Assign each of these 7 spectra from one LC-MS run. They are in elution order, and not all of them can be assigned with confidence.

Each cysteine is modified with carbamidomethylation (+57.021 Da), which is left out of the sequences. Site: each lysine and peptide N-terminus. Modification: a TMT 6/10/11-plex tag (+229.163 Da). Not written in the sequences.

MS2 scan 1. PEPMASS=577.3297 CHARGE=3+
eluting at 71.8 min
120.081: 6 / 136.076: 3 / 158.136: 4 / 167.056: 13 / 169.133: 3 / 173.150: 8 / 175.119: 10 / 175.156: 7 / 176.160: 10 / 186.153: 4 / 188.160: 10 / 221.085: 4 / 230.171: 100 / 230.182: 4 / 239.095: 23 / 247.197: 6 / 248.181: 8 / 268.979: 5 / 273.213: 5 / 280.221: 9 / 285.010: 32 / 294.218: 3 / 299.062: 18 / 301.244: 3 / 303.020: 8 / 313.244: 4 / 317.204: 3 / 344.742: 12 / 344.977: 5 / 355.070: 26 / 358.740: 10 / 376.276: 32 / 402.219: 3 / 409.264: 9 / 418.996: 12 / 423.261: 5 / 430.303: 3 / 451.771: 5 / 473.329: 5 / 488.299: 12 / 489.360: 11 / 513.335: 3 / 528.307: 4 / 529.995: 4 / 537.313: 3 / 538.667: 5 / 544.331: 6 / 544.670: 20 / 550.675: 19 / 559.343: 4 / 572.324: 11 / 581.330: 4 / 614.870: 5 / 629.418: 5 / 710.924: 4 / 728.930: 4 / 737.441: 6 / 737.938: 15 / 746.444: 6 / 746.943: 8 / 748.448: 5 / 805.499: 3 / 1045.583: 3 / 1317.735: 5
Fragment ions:
mz,ion
376.276,y1 +K
489.360,y2 +L
294.218,b1++ +K
358.740,b2++ +E
423.261,b3++ +E
451.771,b4++ +G
629.418,y4-H3PO4
1045.583,y8-H3PO4
572.324,b7-H3PO4++
544.670,prec-H3PO4+++
230.171,tag ion
Sequences that fit:
1) KEEGTGT[Phospho]LK | fairly high
2) KEEGT[Phospho]GTLK | very low
The peaks do not settle the modification site.

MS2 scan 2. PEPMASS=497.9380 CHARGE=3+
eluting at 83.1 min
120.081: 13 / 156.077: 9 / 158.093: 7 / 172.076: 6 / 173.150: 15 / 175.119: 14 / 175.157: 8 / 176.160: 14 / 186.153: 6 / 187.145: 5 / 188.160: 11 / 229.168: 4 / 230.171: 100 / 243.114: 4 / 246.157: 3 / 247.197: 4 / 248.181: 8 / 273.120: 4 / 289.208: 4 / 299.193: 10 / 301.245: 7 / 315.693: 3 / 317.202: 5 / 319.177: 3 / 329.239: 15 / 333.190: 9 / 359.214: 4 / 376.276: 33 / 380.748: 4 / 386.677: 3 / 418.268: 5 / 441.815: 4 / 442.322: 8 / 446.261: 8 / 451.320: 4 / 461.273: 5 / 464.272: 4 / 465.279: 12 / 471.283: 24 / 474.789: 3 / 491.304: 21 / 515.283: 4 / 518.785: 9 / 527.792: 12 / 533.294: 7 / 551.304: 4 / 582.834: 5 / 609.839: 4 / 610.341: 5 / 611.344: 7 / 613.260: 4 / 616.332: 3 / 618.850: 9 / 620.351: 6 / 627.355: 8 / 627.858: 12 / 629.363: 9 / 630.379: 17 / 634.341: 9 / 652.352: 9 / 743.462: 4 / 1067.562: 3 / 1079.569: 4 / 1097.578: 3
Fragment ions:
mz,ion
376.276,y1 +K
491.304,y2 +D
246.157,y2++
380.748,y4++ +IR
317.202,b1 +S
464.272,b2 +F
551.304,b3 +S
630.379,y3-NH3
315.693,y3-NH3++
743.462,y4-NH3
446.261,b2-H2O
533.294,b3-H2O
634.341,b4-H3PO4
289.208,a1
465.279,prec-H3PO4+++
120.081,imm(F)
230.171,tag ion
Sequences that fit:
1) SFST[Phospho]IRDK | low
2) SFS[Phospho]TIRDK | very low
3) S[Phospho]FSTIRDK | very low
The peaks do not settle the modification site.

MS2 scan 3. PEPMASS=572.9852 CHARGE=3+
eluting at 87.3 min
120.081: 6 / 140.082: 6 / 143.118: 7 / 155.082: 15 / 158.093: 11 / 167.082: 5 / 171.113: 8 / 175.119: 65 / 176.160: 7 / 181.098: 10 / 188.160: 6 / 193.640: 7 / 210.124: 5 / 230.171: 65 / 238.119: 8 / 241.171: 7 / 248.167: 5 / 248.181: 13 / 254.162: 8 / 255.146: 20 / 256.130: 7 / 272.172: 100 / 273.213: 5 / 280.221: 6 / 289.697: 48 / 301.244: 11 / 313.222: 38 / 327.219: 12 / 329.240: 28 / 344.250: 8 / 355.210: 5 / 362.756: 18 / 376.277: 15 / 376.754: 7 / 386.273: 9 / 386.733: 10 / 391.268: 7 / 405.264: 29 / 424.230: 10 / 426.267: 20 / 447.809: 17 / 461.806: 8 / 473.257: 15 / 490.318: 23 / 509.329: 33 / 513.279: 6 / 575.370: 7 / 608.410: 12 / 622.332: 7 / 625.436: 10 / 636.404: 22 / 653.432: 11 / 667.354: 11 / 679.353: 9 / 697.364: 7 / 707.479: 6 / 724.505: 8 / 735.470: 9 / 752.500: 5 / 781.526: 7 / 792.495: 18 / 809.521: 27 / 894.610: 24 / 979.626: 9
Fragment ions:
mz,ion
175.119,y1 +R
272.172,y2 +P
386.273,b1 +R
193.640,b1++
653.432,b4 +GPL
327.219,b4++
752.500,b5 +V
376.754,b5++
809.521,b6 +G
405.264,b6++
461.806,b7++ +I
979.626,b8 +G
490.318,b8++
158.093,y1-NH3
254.162,y2-H2O
255.146,y2-NH3
355.210,y3-H3PO4
697.364,y7-H3PO4
426.267,b2-NH3
636.404,b4-NH3
735.470,b5-NH3
792.495,b6-NH3
625.436,a4
724.505,a5
781.526,a6
143.118,internal-GI-CO
155.082,internal-GP
171.113,internal-GI
238.119,internal-GPT-H2O
256.130,internal-GPT
230.171,tag ion
Sequences that fit:
1) RGPLVGIGPTST[Phospho]PR | fairly high

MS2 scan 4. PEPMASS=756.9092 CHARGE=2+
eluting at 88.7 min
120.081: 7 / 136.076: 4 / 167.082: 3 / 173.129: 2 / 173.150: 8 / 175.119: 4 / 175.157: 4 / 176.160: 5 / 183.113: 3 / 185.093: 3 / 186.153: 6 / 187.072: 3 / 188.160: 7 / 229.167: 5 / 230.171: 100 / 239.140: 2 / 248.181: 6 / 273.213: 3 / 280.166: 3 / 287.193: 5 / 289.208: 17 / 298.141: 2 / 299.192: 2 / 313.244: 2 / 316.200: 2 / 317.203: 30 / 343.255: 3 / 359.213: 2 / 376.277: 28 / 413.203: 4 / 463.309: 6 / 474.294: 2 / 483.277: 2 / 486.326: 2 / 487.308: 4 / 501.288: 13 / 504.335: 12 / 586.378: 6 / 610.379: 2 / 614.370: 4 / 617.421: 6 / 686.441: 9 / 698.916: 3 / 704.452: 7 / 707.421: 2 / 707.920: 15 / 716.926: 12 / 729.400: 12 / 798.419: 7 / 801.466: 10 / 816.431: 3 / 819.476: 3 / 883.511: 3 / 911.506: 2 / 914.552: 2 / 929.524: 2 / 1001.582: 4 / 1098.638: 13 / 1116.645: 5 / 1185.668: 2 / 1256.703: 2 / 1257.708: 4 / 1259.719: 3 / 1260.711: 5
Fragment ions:
mz,ion
376.277,y1 +K
504.335,y2 +Q
617.421,y3 +I
317.203,b1 +S
501.288,b3 +PS
614.370,b4 +I
729.400,b5 +D
486.326,y2-H2O
487.308,y2-NH3
686.441,y4-H3PO4
801.466,y5-H3PO4
914.552,y6-H3PO4
1001.582,y7-H3PO4
1098.638,y8-H3PO4
483.277,b3-H2O
798.419,b6-H3PO4
911.506,b7-H3PO4
289.208,a1
586.378,a4
707.920,prec-H3PO4++
167.082,internal-PS-H2O
185.093,internal-PS
413.203,internal-PSID
230.171,tag ion
Sequences that fit:
1) SPSIDS[Phospho]IQK | high

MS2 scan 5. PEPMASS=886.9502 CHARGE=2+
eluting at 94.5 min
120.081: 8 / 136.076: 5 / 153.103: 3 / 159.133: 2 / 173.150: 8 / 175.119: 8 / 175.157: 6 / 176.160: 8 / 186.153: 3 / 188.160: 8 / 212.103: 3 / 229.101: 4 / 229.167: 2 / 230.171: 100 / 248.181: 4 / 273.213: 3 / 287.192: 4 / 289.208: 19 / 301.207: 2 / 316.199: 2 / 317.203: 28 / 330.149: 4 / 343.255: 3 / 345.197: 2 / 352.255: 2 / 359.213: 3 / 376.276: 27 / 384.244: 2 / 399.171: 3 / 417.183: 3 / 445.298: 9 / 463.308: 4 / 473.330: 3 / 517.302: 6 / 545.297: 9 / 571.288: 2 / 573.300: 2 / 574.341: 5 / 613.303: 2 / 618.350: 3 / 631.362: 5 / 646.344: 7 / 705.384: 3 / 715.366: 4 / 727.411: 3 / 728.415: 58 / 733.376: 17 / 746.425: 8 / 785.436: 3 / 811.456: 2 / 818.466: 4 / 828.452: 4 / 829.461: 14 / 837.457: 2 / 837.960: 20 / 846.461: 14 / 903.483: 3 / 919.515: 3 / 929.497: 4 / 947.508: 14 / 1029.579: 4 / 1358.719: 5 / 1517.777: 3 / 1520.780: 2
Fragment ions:
mz,ion
376.276,y1 +K
317.203,b1 +S
545.297,b3 +PM
646.344,b4 +T
733.376,b5 +S
846.461,b6 +L
947.508,b7 +T
445.298,y2-H3PO4
574.341,y3-H3PO4
631.362,y4-H3PO4
728.415,y5-H3PO4
829.461,y6-H3PO4
1029.579,y8-H3PO4
1358.719,y11-H3PO4
715.366,b5-H2O
828.452,b6-H2O
929.497,b7-H2O
289.208,a1
517.302,a3
618.350,a4
705.384,a5
818.466,a6
919.515,a7
837.960,prec-H3PO4++
229.101,internal-PM
330.149,internal-PMT
417.183,internal-PMTS
230.171,tag ion
Sequences that fit:
1) SPMTSLTPGES[Phospho]K | fairly high

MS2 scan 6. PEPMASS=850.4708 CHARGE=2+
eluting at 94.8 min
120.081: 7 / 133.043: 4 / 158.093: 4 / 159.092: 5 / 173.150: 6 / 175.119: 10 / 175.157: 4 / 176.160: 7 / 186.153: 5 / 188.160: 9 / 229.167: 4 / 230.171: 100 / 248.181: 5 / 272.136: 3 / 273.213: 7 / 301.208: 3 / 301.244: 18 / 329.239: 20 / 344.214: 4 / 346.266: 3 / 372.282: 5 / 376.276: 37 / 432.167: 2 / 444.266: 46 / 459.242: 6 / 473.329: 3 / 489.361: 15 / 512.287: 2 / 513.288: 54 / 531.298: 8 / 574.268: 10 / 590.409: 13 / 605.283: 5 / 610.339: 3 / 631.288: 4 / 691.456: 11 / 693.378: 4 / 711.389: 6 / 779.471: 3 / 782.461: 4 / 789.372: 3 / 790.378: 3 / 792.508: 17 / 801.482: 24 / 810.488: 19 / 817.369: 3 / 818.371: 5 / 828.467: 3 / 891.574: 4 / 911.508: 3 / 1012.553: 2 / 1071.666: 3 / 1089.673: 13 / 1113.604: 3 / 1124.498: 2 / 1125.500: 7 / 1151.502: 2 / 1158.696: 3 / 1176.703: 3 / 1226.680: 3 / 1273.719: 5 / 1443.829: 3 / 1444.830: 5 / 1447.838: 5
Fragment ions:
mz,ion
376.276,y1 +K
489.361,y2 +L
590.409,y3 +T
691.456,y4 +T
792.508,y5 +T
891.574,y6 +V
1089.673,y8 +PT
329.239,b1 +V
444.266,b2 +D
1071.666,y8-H2O
1158.696,y9-H3PO4
1273.719,y10-H3PO4
513.288,b3-H3PO4
610.339,b4-H3PO4
711.389,b5-H3PO4
911.508,b7-H3PO4
1012.553,b8-H3PO4
1113.604,b9-H3PO4
1226.680,b10-H3PO4
301.244,a1
801.482,prec-H3PO4++
230.171,tag ion
Sequences that fit:
1) VDS[Phospho]PTVTTTLK | high
Probable co-eluting peptide: NDDGWFEGVCNR/2 at m/z 849.38, with y1 175.119, b2 459.242, b3 574.268, y5 605.283, b4 631.288, b5 817.369, y9 1124.498

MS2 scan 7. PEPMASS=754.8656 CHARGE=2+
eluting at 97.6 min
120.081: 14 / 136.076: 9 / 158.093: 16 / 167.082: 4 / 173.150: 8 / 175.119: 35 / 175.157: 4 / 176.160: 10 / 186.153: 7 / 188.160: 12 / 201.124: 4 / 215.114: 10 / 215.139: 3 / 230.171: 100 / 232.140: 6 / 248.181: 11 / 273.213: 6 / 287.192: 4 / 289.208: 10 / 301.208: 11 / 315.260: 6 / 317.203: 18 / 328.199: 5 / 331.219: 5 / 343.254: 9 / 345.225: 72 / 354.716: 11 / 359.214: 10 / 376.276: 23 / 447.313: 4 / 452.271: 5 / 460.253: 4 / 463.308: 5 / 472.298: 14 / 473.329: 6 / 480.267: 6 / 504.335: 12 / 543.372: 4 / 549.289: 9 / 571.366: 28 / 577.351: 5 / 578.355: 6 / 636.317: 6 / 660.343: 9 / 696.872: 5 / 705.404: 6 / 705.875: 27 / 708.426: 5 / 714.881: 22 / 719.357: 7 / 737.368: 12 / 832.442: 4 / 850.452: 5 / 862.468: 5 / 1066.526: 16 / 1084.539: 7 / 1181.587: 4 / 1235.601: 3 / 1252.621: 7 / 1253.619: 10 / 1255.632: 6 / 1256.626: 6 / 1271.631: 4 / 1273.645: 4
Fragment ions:
mz,ion
175.119,y1 +R
232.140,y2 +G
345.225,y3 +L
460.253,y4 +D
862.468,y8
317.203,b1 +S
480.267,b2 +Y
158.093,y1-NH3
215.114,y2-NH3
328.199,y3-NH3
549.289,b3-H3PO4
636.317,b4-H3PO4
737.368,b5-H3PO4
850.452,b6-H3PO4
1066.526,b8-H3PO4
289.208,a1
452.271,a2
705.875,prec-H3PO4++
136.076,imm(Y)
230.171,tag ion
Sequences that fit:
1) SYS[Phospho]STLTDLGR | high

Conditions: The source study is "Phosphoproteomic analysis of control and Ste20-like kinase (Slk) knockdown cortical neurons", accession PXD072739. Source species: Mus musculus. The study asks which phosphorylation sites in mouse cortical neurons depend on the kinase SLK. Cultured neurons were transduced with control or shRNA against Slk lentivirus (5 replicates each), TMT10plex-labelled, combined, phospho-enriched and fractionated, so each run holds all conditions mixed. Neurons lysed in SDS buffer with phosphatase inhibitors, lyophilized, trypsin digested, TMT10plex labelled, pooled, phosphopeptide enriched, fractionated by hydrophilic ion chromatography, analysed by nano LC-MS/MS on a Q Exactive. The sample: material: cultured cortical neurons; time: 14-15 days in vitro; medium: Basal Medium Eagle with B-27, FBS, glucose, L-glutamine; extract: phosphopeptide enrichment; mixed conditions: control vector (channels 126-128C) and Slk knockdown shRNA (channels 129N-131). Proteins were digested with trypsin. MS/MS on Q Exactive, fragmentation by HCD.